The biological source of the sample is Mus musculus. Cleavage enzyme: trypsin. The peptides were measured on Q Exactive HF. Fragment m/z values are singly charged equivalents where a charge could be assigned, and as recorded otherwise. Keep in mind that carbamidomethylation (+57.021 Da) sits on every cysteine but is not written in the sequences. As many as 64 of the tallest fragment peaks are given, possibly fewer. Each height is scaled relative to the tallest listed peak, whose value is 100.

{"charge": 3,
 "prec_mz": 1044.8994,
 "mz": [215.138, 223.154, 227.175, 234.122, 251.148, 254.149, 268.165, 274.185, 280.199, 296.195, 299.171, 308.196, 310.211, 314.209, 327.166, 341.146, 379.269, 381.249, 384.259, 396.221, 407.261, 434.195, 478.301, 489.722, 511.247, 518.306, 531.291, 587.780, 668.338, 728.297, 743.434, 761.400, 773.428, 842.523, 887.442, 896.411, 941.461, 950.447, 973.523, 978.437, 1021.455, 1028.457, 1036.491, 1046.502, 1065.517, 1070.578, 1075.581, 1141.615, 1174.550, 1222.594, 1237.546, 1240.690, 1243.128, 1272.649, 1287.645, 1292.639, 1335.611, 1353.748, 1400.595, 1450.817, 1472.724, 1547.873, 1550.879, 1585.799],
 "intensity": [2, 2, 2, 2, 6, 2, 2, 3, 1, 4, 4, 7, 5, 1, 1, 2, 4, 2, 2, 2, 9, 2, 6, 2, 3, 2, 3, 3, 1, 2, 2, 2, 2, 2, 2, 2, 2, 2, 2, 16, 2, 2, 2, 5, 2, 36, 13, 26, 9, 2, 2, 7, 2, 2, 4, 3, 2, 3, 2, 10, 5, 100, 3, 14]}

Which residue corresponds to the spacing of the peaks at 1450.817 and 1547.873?
gap=97.056; residue=proline (P); residue mass=97.053

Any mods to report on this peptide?
Modifications to report: none.

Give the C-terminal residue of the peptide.
Arginine, symbol R.

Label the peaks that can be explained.
y2+ +VR (274.185) | y4+ +QE (531.291) | y8+ (973.523) | y9+ +P (1070.578) | y10+ +A (1141.615) | y11+ +V (1240.690) | y12+ +L (1353.748) | y13+ +P (1450.817) | y14+ +P (1547.873) | b2+ +LH (251.148) | b5+ +PAV (518.306) | b7+ +QD (761.400) | b9+ +GC (978.437) | b9++ (489.722) | b11+ +PV (1174.550) | b11++ (587.780) | b12+ +L (1287.645) | b14+ +GQ (1472.724) | b15+ +L (1585.799) | a2+ (223.154) | a9+ (950.447) | internal-LL (227.175) | internal-PAV (268.165) | internal-AVQ (299.171) | internal-LPP (308.196) | internal-PVL (310.211) | internal-PLVA (381.249) | internal-PAVQ (396.221) | internal-PPLV (407.261) | internal-PPLVA (478.301) | internal-PAVQD (511.247)

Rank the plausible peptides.
LHPAVQDGCPVLGQLPPLVAPSLLEQEVR
Reliability: very strong

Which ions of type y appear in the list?
y2, y4, y8, y9, y10, y11, y12, y13 and y14.

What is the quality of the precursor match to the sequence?
Taking 1044.9007 as the calculated m/z, the error equals -1.2 ppm.

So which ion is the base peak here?
That's y14+ at m/z 1547.873, in other words the last 14 residues (PPLVAPSLLEQEVR), charge 1+.